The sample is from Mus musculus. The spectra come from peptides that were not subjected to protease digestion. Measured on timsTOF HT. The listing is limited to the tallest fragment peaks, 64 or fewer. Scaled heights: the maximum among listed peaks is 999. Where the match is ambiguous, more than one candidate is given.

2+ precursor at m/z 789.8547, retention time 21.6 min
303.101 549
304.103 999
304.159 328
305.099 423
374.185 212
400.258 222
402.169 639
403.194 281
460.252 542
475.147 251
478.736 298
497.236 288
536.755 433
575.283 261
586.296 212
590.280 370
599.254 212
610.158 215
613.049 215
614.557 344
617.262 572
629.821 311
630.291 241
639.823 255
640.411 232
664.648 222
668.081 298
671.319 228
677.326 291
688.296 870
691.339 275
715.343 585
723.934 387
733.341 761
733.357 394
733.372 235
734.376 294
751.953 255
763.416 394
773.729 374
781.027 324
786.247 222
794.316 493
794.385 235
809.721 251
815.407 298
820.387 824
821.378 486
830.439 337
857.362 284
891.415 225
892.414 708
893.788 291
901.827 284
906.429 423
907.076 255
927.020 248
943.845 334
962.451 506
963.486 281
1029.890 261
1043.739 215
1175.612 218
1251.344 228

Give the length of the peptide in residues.
Peptide length = 15 residues.

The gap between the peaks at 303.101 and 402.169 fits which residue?
The observed gap, 99.068, agrees with the residue mass of valine (V), 99.068.

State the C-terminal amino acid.
It is glutamate (E).

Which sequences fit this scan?
[Acetyl]-MEVSQAASGTDGVRE (0.99)

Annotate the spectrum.
303.101,b2
304.159,y2
402.169,b3
460.252,y4
536.755,y11-H2O²⁺
575.283,y5
599.254,b5-H2O
617.262,b5
630.291,y13-NH3²⁺
688.296,b6
715.343,y7-H2O
733.341,y7
820.387,y8
891.415,y9
962.451,y10

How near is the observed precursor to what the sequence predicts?
The theoretical value, m/z 789.8569, yields a relative error of -2.7 ppm.

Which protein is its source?
Sarcoplasmic/endoplasmic reticulum calcium ATPase regulator ARLN (Arln, Q99M08), residues 1 to 15.

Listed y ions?
y2, y4, y5, y7, y8, y9 and y10.